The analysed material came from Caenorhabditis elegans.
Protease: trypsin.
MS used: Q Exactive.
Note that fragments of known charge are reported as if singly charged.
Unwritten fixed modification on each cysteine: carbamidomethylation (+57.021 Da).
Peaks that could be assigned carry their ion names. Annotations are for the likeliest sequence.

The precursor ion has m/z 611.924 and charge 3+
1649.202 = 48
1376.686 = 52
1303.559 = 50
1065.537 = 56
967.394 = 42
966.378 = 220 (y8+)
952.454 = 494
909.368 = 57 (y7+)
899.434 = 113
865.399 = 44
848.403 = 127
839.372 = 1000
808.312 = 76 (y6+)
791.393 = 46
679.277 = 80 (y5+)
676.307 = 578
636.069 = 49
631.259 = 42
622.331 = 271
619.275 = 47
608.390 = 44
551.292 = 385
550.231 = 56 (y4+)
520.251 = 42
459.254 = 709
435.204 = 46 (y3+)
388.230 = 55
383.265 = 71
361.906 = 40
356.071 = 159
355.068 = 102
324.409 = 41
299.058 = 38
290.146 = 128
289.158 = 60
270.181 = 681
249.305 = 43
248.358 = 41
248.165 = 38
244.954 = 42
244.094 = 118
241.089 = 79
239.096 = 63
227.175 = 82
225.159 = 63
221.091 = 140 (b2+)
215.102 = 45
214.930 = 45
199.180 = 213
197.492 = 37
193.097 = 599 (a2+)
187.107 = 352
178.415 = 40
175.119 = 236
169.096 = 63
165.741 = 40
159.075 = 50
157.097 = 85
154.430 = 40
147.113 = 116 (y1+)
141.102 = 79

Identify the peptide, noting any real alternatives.
GYYGDALQGTEEDCQK (99%)